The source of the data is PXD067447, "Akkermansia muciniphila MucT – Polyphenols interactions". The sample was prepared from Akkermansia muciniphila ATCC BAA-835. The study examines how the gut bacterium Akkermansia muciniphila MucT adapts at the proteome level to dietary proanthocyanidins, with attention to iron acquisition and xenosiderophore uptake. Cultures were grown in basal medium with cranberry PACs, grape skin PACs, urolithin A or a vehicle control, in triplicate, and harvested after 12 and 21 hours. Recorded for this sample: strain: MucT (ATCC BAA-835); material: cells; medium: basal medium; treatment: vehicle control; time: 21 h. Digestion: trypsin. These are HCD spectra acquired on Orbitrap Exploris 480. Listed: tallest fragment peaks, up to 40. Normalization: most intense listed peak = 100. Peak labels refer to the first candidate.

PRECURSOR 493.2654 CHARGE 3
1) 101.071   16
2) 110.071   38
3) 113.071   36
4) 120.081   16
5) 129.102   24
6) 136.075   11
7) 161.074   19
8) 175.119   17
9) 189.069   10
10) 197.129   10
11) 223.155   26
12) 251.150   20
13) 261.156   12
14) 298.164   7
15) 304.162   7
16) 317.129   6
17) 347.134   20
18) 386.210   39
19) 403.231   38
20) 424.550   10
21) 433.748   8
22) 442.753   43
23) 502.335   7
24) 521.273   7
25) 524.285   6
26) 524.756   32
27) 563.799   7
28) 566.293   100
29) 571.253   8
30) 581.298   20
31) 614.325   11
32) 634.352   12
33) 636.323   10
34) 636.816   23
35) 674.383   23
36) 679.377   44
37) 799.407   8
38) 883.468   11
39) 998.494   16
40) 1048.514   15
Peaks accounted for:
110.07 H immonium
120.08 F immonium
136.08 Y immonium
175.12 y1
223.16 a2
251.15 b2
298.16 b5^2
304.16 y2
403.23 y3
563.80 y9^2
566.29 y4
614.33 y10^2
679.38 y5
799.41 b7
883.47 y7
998.49 y8
Top hit: HITKDGFLYVER, 99%
PTMs: none
Theoretical neutral mass: 1476.7725 Da
Precursor mass error: +1.3 ppm
Explained intensity: 48%
Backbone bonds with an ion: 9 of 11
From protein: Peptidase M42 family protein (Amuc_0537, B2UP05)
Location: 79-90
Organism: Akkermansia muciniphila
Observed mass: 1476.774 Da
Order not shown by the fragments: H1-I2, G6-F7